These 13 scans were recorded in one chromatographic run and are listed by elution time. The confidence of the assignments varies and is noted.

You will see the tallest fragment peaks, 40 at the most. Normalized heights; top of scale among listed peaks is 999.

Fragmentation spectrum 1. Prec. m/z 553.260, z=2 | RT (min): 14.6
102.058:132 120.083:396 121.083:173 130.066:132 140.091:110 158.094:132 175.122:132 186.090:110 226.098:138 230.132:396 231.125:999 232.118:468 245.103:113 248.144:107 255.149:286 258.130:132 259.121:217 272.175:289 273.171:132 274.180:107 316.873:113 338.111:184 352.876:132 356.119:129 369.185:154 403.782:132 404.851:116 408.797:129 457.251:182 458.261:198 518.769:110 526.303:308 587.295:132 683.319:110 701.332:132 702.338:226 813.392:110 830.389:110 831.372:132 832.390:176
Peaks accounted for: -
Candidate: no peptide assigned
Observed mass: 1104.505 Da

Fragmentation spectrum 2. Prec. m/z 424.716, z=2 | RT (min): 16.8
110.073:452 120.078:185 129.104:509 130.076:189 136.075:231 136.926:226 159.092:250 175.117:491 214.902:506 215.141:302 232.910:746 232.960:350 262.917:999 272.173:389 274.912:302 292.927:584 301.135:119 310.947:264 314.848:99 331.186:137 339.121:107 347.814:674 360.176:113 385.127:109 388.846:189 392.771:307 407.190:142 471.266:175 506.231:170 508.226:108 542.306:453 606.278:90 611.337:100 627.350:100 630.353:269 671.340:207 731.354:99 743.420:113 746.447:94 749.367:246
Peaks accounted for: 175.117 (y(1)) | 506.231 (y(4)) | 749.367 (y(7)) | 731.354 (y(7)-H2O)
Candidate: VSGVAMER
Est. probability: 55%
Alternatives: anything else [45%]
Observed mass: 847.417 Da

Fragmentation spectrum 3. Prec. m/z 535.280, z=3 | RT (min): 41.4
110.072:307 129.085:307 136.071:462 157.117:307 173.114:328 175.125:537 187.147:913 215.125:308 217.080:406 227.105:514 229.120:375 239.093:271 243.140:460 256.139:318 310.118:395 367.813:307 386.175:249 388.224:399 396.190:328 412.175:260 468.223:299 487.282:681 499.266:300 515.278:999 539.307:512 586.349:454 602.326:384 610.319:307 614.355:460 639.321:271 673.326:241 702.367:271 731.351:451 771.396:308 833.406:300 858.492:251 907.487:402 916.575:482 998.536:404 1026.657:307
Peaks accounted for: 388.224 (y(4)) | 602.326 (y(6)) | 515.278 (b(5)) | 614.355 (b(6)) | 487.282 (a(5)) | 586.349 (a(6))
Candidate: RMGVAVSTAEDVAAAR
Est. probability: 55%
Alternatives: anything else [45%]
Observed mass: 1602.818 Da

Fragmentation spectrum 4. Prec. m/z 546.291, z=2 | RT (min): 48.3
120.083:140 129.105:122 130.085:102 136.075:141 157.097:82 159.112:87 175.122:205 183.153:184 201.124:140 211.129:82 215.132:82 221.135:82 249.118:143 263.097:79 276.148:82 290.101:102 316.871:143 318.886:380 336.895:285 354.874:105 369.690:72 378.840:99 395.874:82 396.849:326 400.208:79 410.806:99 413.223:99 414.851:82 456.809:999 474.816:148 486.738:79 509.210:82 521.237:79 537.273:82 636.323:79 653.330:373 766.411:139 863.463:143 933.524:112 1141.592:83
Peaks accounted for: 175.122 (y(1)) | 653.330 (y(5)) | 766.411 (y(6)) | 863.463 (y(7)) | 201.124 (a(2)) | 120.083 (immonium F)
Candidate: EVPITFTER
Est. probability: 85%
Alternatives: anything else [15%]
Observed mass: 1090.567 Da

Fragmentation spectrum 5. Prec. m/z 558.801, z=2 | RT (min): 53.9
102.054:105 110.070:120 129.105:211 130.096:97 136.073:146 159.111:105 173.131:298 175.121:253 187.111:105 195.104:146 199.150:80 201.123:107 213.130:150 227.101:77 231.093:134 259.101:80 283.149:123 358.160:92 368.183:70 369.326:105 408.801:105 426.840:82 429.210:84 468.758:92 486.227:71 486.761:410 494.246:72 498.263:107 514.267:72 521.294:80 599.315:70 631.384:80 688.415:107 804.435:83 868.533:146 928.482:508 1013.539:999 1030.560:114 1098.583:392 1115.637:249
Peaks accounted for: -
Candidate: unidentified
Observed mass: 1115.587 Da

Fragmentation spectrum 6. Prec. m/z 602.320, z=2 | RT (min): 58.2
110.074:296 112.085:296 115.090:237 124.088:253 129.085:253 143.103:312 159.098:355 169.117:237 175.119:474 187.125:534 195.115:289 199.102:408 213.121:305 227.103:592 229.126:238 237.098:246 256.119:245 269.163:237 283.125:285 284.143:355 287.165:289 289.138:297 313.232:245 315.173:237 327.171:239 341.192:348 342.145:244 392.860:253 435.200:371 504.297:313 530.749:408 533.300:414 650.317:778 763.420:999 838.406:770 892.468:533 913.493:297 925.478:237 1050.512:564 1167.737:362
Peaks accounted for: 175.119 (y(1)) | 650.317 (y(6)) | 763.420 (y(7)) | 892.468 (y(8)) | 229.126 (y(2)-NH3)
Candidate: LTPELGEAFAR
Est. probability: 80%
Alternatives: anything else [20%]
Observed mass: 1202.625 Da

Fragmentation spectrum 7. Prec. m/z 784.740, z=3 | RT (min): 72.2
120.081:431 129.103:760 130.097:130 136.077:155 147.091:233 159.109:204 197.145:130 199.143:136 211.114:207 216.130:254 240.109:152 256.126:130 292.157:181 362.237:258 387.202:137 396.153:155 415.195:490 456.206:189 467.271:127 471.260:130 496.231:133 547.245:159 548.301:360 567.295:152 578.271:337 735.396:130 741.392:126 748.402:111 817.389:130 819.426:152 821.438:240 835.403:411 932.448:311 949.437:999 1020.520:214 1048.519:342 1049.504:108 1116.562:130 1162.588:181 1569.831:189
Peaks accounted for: -
Candidate: unassigned
Observed mass: 2351.198 Da

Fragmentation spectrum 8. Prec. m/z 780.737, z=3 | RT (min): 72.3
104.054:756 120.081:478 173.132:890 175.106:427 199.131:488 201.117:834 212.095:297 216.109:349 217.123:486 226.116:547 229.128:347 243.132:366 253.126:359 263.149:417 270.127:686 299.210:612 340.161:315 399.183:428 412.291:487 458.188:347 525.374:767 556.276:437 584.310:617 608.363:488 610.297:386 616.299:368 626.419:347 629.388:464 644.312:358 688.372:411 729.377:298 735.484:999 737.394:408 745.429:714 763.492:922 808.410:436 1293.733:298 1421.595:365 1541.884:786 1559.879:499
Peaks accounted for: -
Candidate: no reliable match
Observed mass: 2339.189 Da

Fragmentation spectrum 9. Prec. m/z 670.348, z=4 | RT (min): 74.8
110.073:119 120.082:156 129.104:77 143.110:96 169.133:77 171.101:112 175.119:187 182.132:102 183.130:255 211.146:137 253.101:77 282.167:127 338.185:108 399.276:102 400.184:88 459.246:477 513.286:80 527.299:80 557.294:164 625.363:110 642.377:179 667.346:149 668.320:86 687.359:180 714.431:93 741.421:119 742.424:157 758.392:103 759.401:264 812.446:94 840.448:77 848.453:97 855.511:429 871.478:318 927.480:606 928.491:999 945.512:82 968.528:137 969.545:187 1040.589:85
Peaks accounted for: -
Candidate: none found
Observed mass: 2677.363 Da
A peptide near this m/z would explain some peaks: AVRETLAADIPLAIDHFR (3+, m/z 670.04): 175.119 (y(1)) | 459.246 (y(3)) | 687.359 (y(5)) | 741.421 (b(7)) | 758.392 (y(6)) | 871.478 (y(7)) | 968.528 (y(8))

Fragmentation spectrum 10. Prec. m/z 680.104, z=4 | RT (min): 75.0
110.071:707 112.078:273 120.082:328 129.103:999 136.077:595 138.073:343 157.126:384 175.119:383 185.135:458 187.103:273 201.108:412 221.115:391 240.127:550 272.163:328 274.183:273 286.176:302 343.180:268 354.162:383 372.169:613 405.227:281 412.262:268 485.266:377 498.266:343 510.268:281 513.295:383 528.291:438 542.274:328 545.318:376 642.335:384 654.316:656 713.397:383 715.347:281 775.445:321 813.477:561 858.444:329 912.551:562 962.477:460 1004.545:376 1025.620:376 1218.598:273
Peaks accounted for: 175.119 (y(1)) | 274.183 (y(2)) | 545.318 (y(4)) | 372.169 (b(3)) | 542.274 (b(5)) | 528.291 (y(4)-NH3) | 642.335 (y(5)-H2O) | 1218.598 (y(10)-NH3) | 354.162 (b(3)-H2O) | 110.071 (immonium H) | 120.082 (immonium F)
Candidate: SFHVALEALGEKAEDVTFIDDRVR
Est. probability: 60%
Alternatives: anything else [40%]
Observed mass: 2716.387 Da

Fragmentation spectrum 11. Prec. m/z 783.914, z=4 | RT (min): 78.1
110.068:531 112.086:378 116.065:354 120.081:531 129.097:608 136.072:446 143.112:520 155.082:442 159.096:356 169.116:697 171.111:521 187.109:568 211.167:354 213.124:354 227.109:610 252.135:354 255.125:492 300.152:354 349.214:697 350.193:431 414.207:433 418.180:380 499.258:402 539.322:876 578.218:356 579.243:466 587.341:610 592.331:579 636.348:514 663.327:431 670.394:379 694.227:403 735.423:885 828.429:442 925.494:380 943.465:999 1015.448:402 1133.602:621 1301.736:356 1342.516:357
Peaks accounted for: -
Candidate: none found
Observed mass: 3131.627 Da

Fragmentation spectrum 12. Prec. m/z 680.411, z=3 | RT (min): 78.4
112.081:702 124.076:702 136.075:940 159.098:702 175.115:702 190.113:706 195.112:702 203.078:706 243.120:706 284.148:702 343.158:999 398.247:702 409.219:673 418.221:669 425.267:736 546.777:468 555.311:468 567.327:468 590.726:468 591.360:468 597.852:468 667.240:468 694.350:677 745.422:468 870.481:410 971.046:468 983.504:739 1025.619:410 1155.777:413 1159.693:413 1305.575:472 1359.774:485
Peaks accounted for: -
Candidate: unknown
Observed mass: 2038.211 Da

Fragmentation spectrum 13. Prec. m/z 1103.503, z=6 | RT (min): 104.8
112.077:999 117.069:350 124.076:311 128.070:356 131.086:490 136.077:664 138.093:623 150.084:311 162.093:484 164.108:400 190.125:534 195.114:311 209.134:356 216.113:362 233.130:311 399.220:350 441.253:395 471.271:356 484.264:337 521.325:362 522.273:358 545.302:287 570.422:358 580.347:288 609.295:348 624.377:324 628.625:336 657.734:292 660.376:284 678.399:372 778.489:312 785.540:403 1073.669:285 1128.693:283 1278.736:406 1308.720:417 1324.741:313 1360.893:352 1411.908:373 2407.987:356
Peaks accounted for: -
Candidate: no reliable match
Observed mass: 6614.974 Da

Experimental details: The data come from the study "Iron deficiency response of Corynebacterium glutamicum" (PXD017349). The specimen is from Corynebacterium glutamicum ATCC 13032. The sample: strain: ATCC 13032; genotype: wild type; material: cells; medium: glucose minimal medium; time: late exponential phase; treatment: regular iron; dose: 36 µM iron. Proteins were cut into peptides with trypsin. Run on TripleTOF 6600.